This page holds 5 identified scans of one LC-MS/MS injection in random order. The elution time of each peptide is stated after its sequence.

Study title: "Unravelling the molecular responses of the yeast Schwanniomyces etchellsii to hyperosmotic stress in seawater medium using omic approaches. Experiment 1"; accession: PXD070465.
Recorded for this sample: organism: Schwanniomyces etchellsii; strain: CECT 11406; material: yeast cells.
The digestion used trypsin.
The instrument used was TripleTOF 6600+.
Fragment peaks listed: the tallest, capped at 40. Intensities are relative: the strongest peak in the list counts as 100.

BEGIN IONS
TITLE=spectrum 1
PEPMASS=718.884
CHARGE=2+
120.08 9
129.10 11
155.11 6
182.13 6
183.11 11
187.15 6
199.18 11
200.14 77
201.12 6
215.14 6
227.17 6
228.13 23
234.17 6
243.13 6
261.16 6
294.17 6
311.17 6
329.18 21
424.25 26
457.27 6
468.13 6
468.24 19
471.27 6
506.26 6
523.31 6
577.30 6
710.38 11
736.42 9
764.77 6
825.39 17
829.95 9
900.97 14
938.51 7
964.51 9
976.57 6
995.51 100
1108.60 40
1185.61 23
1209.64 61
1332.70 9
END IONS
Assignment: NITLGIDLESFSK
Chance of being right: 99%
Fragment assignments:
- y4, 468.24
- y6, 710.38
- y7, 825.39
- y9, 995.51
- y10, 1108.60
- y11, 1209.64
- b2, 228.13
- b3, 329.18
- y1-H2O, 129.10
- b3-H2O, 311.17
- b4-H2O, 424.25
- b11-H2O, 1185.61
- a2, 200.14
- imm(F), 120.08
tR = 31.5 min

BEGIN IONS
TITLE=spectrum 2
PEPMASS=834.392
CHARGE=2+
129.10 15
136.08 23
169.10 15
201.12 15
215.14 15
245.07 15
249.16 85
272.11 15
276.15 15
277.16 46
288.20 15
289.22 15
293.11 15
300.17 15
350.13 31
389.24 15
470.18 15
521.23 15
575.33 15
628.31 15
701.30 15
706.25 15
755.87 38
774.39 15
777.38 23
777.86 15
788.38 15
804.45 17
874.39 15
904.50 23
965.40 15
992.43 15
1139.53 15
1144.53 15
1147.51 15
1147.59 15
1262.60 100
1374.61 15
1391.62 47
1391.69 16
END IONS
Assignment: IYEDDEVTQWLEK
Chance of being right: 99%
Fragment assignments:
- y2, 276.15
- y3, 389.24
- y10, 1262.60
- y11, 1391.62
- y12++, 777.86
- b2, 277.16
- b4, 521.23
- b8, 965.40
- b11-H2O, 1374.61
- a2, 249.16
- imm(Y), 136.08
tR = 28.3 min

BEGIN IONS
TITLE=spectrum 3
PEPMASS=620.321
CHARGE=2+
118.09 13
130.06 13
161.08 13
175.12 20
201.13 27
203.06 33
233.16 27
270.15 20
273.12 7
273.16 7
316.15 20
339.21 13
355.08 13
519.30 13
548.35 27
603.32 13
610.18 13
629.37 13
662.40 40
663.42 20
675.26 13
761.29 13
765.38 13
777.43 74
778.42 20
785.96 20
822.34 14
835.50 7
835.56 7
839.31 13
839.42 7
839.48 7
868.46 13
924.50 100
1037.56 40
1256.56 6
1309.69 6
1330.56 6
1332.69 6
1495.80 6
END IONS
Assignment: SDLFDNFILR
Chance of being right: 99%
Fragment assignments:
- y1, 175.12
- y4, 548.35
- y5, 662.40
- y6, 777.43
- y7, 924.50
- y8, 1037.56
- y8++, 519.30
- b2, 203.06
- b3, 316.15
- b6-NH3, 675.26
- b7-NH3, 822.34
tR = 34.2 min

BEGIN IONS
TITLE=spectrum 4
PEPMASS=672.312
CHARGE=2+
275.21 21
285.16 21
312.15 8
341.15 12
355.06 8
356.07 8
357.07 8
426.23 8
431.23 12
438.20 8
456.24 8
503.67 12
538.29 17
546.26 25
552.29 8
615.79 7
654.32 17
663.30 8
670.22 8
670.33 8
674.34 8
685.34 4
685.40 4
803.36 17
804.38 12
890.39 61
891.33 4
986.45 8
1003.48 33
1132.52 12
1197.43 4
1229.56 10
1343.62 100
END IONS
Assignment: NPELSEQDAANR
Chance of being right: 99%
Fragment assignments:
- y4, 431.23
- y5, 546.26
- y7, 803.36
- y8, 890.39
- y9, 1003.48
- y10, 1132.52
- y11, 1229.56
- b3, 341.15
- y9-NH3, 986.45
- parent-H2O++, 663.30
- parent, 1343.62
tR = 8.0 min

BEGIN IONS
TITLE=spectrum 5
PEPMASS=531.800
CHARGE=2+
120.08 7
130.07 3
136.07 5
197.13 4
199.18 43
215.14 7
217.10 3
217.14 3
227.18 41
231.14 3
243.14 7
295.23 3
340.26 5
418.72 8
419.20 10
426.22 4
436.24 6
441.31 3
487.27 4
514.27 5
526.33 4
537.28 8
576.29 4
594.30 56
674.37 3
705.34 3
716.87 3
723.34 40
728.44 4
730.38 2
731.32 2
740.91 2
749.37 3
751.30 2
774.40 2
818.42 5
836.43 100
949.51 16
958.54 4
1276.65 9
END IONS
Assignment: ILLEGTFNR
Chance of being right: 99%
Fragment assignments:
- y3, 436.24
- y4, 537.28
- y5, 594.30
- y6, 723.34
- y7, 836.43
- y7++, 418.72
- y8, 949.51
- b2, 227.18
- b3, 340.26
- b5, 526.33
- y3-NH3, 419.20
- y5-H2O, 576.29
- y6-H2O, 705.34
- y7-H2O, 818.42
- a2, 199.18
- int. LE-CO, 215.14
- int. LE, 243.14
- imm(F), 120.08
tR = 20.8 min